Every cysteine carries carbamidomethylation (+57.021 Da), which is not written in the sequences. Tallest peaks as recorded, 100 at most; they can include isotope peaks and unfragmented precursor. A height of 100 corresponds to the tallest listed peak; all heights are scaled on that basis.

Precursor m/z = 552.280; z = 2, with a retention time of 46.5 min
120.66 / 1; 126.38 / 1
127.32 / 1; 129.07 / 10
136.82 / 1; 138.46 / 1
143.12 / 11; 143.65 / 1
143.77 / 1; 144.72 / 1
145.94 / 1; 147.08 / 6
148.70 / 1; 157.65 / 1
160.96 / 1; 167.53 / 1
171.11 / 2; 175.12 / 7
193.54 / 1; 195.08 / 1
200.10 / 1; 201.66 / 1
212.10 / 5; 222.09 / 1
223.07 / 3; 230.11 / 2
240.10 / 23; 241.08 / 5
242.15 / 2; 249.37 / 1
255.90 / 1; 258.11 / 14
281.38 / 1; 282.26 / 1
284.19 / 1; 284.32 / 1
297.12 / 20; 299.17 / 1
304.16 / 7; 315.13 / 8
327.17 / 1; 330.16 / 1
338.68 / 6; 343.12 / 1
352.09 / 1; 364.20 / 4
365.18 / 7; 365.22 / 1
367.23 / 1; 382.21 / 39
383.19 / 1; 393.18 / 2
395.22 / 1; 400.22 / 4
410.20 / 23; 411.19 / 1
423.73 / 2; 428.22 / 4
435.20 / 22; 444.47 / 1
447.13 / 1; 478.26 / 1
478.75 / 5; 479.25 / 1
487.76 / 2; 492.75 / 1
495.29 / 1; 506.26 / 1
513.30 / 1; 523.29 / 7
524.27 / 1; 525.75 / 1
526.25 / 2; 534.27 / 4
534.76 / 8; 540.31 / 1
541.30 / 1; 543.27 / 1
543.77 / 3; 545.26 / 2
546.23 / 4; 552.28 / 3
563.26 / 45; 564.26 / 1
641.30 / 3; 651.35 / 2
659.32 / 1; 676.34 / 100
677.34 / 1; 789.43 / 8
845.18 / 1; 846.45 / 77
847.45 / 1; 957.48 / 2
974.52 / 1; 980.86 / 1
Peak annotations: y1 (175.12); y2 (304.16); y3 (435.20); y4 (563.26); y5 (676.34); y5^2 (338.68); y6 (789.43); y6^2 (395.22); y7 (846.45); y7^2 (423.73); y8^2 (487.76); b2 (258.11); b3 (315.13); b4 (428.22); b5 (541.30); y4-17 (546.23); y5-17 (659.32); y5-17^2 (330.16); y8-17 (957.48); y8-18^2 (478.75); y8-17^2 (479.25); b2-18 (240.10); b2-17 (241.08); b3-18 (297.12); b4-18 (410.20); b4-17 (411.19); b5-18 (523.29); b5-17 (524.27); b6-18 (651.35); a2 (230.11); a4 (400.22); a5 (513.30); p-18^2 (543.27); p-17^2 (543.77); p^2 (552.28); int. GI-28 (143.12); int. GI (171.11); int. LQ (242.15); int. GIL (284.19); int. QGI (299.17); y4+i (564.26); y5+i (677.34); y7+i (847.45)
Best candidate: EQGILQMER
Assignment confidence: 0.99
PTMs: none
Chemical formula: C45H78N14O16S
Calculated monoisotopic mass: 1102.5441 Da
Matched intensity: 78%
Bond coverage: 8 of 8
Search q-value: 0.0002
Taxon: Schizosaccharomyces pombe
Measured neutral mass: 1102.545 Da
Order taken from the database: none

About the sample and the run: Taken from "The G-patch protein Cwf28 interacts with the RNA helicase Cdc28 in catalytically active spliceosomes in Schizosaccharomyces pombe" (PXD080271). The analysed material came from Schizosaccharomyces pombe. The digesting enzyme was trypsin. How were the spectra acquired? On LTQ Orbitrap Elite, using HCD.